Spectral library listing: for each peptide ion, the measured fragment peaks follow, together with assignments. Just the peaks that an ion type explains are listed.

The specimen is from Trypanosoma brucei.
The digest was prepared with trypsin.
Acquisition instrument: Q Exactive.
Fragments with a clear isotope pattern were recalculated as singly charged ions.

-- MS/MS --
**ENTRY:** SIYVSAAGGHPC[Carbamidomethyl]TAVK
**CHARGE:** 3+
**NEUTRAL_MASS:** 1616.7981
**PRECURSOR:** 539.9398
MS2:
110.072,9 = imm. H
129.103,16 = y1-H2O
130.087,10 = y1-NH3
131.082,4 = int. SA-CO
136.076,62 = imm. Y
147.113,15 = y1
159.077,7 = int. SA
173.129,100 = a2
201.124,24 = b2
235.144,35 = int. YV-CO
246.181,3 = y2
263.139,11 = int. YV
350.171,4 = int. YVS
364.186,10 = b3
430.175,3 = int. PC[Carbamidomethyl]TA
675.351,42 = y6
812.409,4 = y7
869.429,5 = y8
926.453,25 = y9
997.491,29 = y10
1068.527,15 = y11
1155.560,64 = y12
1254.627,14 = y13
1417.690,9 = y14
Chance of being right: 99%

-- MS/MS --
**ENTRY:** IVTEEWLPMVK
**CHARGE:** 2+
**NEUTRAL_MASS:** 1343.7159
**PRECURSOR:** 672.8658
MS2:
129.102,23 = y1-H2O
130.086,8 = y1-NH3
147.113,12 = y1
159.092,7 = imm. W
185.165,73 = a2
201.124,30 = int. VT
203.103,11 = int. TE-CO
211.143,8 = int. LP
213.160,29 = b2
229.100,9 = int. PM
231.097,17 = int. TE
246.180,5 = y2
328.170,8 = int. PMV
360.140,15 = int. TEE
474.275,100 = y4
587.359,10 = y5
773.435,18 = y6
1114.562,12 = y9-H2O
1132.568,36 = y9
Chance of being right: 99%